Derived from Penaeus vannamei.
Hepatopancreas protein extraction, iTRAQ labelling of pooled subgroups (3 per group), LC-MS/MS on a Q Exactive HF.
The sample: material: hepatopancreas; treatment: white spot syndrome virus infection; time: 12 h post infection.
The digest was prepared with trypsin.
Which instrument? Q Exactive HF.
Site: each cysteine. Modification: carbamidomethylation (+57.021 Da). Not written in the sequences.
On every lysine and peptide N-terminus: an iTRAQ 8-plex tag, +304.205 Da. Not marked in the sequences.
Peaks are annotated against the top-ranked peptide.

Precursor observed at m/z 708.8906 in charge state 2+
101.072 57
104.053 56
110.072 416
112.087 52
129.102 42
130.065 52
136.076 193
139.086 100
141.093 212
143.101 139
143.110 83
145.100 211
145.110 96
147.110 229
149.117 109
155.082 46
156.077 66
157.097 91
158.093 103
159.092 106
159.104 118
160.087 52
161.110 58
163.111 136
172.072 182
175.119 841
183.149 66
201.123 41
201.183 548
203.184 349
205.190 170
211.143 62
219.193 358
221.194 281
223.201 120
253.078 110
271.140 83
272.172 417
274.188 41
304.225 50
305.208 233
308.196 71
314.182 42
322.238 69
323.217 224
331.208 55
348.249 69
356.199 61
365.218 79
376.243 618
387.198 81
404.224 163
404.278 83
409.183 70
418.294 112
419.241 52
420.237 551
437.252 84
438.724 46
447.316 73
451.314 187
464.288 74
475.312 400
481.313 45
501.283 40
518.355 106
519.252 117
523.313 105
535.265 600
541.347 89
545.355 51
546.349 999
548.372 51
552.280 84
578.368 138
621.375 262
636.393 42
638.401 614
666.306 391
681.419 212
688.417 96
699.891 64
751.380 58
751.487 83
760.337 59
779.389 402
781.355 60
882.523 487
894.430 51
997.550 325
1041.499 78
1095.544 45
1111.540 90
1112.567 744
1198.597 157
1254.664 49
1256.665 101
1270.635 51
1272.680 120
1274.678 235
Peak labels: y1 175.12 | y7(2+) 376.24 | y6 638.40 | b2 535.27 | b1 420.24 | y8 882.52 | b4 779.39 | b3 666.31 | y9 997.55 | y6-NH3 621.38 | y1-NH3 158.09 | y5 541.35 | y7 751.49 | int. PPLG 365.22 | int. PPLGV 464.29 | int. LPP 308.20 | p-H2O(2+) 699.89 | M immonium 104.05 | y3 331.21 | R-NH3 immonium 112.09 | y3-NH3 314.18 | y2 274.19
Best hit: DDMLPPLGVR
P(correct): 0.99
Mods: only the fixed ones
Cleavages seen: 8 of 9
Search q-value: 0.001
Source protein: Cysteine--tRNA ligase, cytoplasmic (C7M84_014394, A0A3R7QHD6)
Position in protein: 597-606
Taxon: Penaeus vannamei
Observed mass: 1415.767 Da
Residues whose order the peaks leave open: P6-L7